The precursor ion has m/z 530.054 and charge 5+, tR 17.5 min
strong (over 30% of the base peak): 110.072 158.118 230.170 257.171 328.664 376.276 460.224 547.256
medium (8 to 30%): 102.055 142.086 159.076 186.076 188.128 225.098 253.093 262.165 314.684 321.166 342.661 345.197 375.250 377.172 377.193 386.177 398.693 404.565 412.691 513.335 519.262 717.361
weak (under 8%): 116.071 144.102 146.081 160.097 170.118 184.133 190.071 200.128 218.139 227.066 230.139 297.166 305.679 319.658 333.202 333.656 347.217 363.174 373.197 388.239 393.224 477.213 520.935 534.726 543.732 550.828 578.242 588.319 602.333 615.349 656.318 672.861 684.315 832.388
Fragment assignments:
y1 376.276
y2 513.335
y2++ 257.171
y3++ 314.684
y5++ 550.828
y6++ 615.349
y7++ 672.861
y9+++ 520.935
b1 345.197
b2 460.224
b3 547.256
b4 684.315
b4++ 342.661
b5++ 386.177
b8++ 543.732
y3-H2O++ 305.679
b4-H2O++ 333.656
b5-H2O++ 377.172
b6-H2O++ 412.691
b7-H2O++ 477.213
b8-H2O++ 534.726
b9-H2O++ 578.242
a3 519.262
a4 656.318
internal-SA 159.076
internal-SH 225.098
internal-DH 253.093
internal-K(+229.16)DD 588.319
internal-DEK(+229.16) 602.333
internal-DEK(+229.16)D 717.361
imm(E) 102.055
imm(H) 110.072
tag ion 230.170
Best hit: (+229.16)-DDSHSAEDSEDEK(+229.16)DDHK(+229.16)
Assignment confidence: very strong, 99%
PTMs: a TMT 6/10/11-plex tag on the N-terminus, a TMT 6/10/11-plex tag on K13 and a TMT 6/10/11-plex tag on K17; Molecular formula: C99[13C]12H171N26[15N]3O45; Bonds covered: 12 of 16; Protein: Nuclear ubiquitous casein and cyclin-dependent kinase substrate 1 (Nucks1, Q80XU3); Taxon: Mus musculus; Residues whose order the peaks leave open: A6-D8, S9-E10, K13-D14

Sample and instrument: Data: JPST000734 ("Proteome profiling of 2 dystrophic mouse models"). Source organism: Mus musculus. Sample conditions: strain: C57BL/6 background; material: tibialis anterior muscle; health: mixed: healthy and Duchenne muscular dystrophy models; time: 16 weeks of age; multiplexed genotypes: wild type, mdx, mdx52 (3 mice each); fraction: IEF fraction 22. Peptides were produced with trypsin as the protease. These are HCD spectra acquired on Q Exactive.